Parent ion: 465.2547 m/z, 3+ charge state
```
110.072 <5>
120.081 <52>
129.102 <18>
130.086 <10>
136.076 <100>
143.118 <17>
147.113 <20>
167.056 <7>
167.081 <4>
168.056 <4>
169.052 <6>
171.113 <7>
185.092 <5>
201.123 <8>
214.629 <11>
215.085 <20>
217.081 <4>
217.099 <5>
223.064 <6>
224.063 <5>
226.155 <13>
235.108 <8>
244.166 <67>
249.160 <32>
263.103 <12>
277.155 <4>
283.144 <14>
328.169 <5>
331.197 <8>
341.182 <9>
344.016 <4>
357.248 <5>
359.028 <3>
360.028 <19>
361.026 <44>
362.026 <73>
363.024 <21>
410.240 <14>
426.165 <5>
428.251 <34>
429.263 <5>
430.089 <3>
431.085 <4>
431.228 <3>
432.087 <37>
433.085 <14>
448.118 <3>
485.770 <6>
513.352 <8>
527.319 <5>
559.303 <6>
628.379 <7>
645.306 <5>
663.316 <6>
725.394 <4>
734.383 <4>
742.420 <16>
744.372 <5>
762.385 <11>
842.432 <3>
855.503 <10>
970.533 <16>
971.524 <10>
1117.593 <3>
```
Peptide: LYFDLNDRPLK
How sure: 98%
Other possibilities: none close
PTMs: none
Calculated mass: 1392.7402 Da
Precursor error: +1.5 ppm
Intensity explained: 39%
Cleavages seen: 8 of 10
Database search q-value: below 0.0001
Source protein: Dynein 14 kDa light chain, flagellar outer arm (Q39591)
Protein positions: 47-57
Organism: Chlamydomonas reinhardtii
Observed mass: 1392.742 Da
Annotated peaks: 147.113 = y(1) | 357.248 = y(3) | 513.352 = y(4) | 628.379 = y(5) | 742.420 = y(6) | 855.503 = y(7) | 428.251 = y(7)++ | 970.533 = y(8) | 485.770 = y(8)++ | 1117.593 = y(9) | 559.303 = y(9)++ | 277.155 = b(2) | 129.102 = y(1)-H2O | 130.086 = y(1)-NH3 | 725.394 = y(6)-NH3 | 249.160 = a(2) | 426.165 = internal-YFD | 120.081 = imm. F | 136.076 = imm. Y

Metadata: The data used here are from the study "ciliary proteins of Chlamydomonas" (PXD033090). Source organism: Chlamydomonas reinhardtii. Conditions of this sample: strain: 21gr (CC-1690, mt+); genotype: wild type; material: cilia. Proteins were cut into peptides with trypsin. Instrument used: Q Exactive HF. Fragmentation used: HCD.